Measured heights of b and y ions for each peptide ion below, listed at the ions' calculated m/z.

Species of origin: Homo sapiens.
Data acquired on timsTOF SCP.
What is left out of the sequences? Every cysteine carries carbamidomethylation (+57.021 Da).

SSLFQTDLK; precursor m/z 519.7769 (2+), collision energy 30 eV
288.155	47	b3
375.224	100	y3
476.271	68	y4
604.330	50	y5
751.398	47	y6
864.483	64	y7
951.515	47	y8

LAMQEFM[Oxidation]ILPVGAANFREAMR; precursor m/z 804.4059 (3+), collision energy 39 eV
444.228	14	b4
573.270	47	b5
659.838	83	y12^2
716.380	75	y13^2
720.339	53	b6
772.922	100	y14^2
846.440	47	y15^2
867.374	39	b7
919.974	28	y16^2
980.458	14	b8
984.495	57	y17^2
1018.011	77	b18^2
1048.524	50	y18^2
1114.045	86	y19^2

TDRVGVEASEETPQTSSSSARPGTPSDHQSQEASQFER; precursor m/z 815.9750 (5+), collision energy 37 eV
226.119	70	y3^2
379.196	96	b7^2
458.230	74	b9^2
472.251	49	b4
522.751	89	b10^2
529.273	38	b5
579.289	91	y4
587.273	62	b11^2
605.278	71	y10^2
628.341	23	b6
637.797	100	b12^2
673.808	32	y11^2
737.358	53	y6
757.384	62	b7
800.876	71	b15^2
823.364	90	y14^2
828.421	35	b8
844.392	54	b16^2
915.453	40	b9
1044.496	54	b10
1081.491	17	y9
1088.509	7	b21^2
1173.538	41	b11
1274.586	46	b12

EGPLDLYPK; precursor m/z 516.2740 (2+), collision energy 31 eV
284.124	100	b3
397.208	45	b4
512.235	30	b5
625.319	18	b6
635.340	80	y5
748.424	25	y6
788.383	14	b7

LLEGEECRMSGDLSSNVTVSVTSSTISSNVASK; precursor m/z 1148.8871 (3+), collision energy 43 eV
305.182	73	y3
356.218	61	b3
494.232	65	b8^2
518.293	30	y5
542.282	30	b5
605.325	45	y6
640.838	53	y13^2
692.357	100	y7
733.888	45	y15^2
789.350	45	b14^2
805.441	47	y8
889.888	51	b16^2
906.489	50	y9
934.484	56	y19^2
939.422	38	b17^2
989.946	35	b18^2
993.521	48	y10
1039.480	55	b19^2
1080.553	15	y11
1082.996	60	b20^2
1181.601	46	y12
1183.054	32	b22^2
1280.669	37	y13
1307.653	30	y26^2
1367.701	41	y14
1377.152	17	b26^2
1387.668	54	y27^2

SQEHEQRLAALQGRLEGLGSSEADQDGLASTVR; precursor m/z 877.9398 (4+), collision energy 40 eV
345.140	65	b3
375.235	100	y3
462.267	77	y4
482.199	72	b4
504.746	83	b8^2
531.265	78	y10^2
533.304	84	y5
575.784	59	b10^2
646.388	38	y6
674.821	84	y13^2
696.355	40	b12^2
703.410	47	y7
746.847	76	y15^2
818.437	55	y8
946.495	88	y9
1061.522	74	y10
1081.059	72	b20^2
1123.554	32	y22^2
1132.559	44	y11
1224.615	20	b23^2
1282.128	78	b24^2
1448.724	7	b13

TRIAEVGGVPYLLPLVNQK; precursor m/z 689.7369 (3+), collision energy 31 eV
442.253	83	b9^2
488.283	57	y4
490.780	100	b10^2
572.311	70	b11^2
592.856	81	y10^2
628.854	72	b12^2
698.420	85	y6
699.411	28	y13^2
784.431	64	b8
811.504	36	y7
883.500	35	b9
924.588	42	y8

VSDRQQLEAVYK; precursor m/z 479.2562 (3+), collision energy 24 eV
480.282	99	y4
567.817	100	y9^2
609.324	56	y5
625.330	99	y10^2
668.846	93	y11^2
1027.517	86	b9
1336.686	7	y11

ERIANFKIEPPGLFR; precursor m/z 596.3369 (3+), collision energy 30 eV
286.151	47	b2
343.703	100	y6^2
399.235	44	b3
408.224	46	y7^2
430.243	73	b7^2
435.271	71	y3
470.272	35	b4
486.785	81	b8^2
492.293	35	y4
528.814	57	y9^2
551.306	100	b9^2
584.315	66	b5
589.346	48	y5
599.833	52	b10^2
659.369	17	y11^2
686.398	100	y6
731.383	94	b6
806.946	41	b14^2
815.441	70	y7
859.478	52	b7
928.525	43	y8
972.562	27	b8
1101.605	35	b9